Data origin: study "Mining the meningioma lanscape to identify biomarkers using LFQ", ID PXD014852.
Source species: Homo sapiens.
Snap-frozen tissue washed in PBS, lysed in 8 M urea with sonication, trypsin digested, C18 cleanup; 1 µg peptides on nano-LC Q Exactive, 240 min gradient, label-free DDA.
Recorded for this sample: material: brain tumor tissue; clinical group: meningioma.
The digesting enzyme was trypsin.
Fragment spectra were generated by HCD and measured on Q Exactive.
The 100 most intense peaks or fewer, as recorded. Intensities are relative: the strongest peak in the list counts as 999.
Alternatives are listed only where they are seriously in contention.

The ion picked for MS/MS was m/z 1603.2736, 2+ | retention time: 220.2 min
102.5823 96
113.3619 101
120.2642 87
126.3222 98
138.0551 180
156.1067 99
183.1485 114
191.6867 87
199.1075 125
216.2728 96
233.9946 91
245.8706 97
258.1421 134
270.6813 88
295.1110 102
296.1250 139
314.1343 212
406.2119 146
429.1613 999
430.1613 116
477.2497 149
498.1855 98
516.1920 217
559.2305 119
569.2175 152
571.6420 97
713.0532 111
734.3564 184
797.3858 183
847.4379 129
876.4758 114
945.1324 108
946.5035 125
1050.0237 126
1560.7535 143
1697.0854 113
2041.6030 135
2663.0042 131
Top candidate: MYPTDDSAPLPAGTLDQPLFEVIQEAMQK (prob. 60%); or none of these (prob. 40%)
Fragment ions: 734.3564 y6+, 477.2497 y4+, 406.2119 y3+, 258.1421 y2-NH3+, 847.4379 y7+, 946.5035 y8+, 295.1110 b2+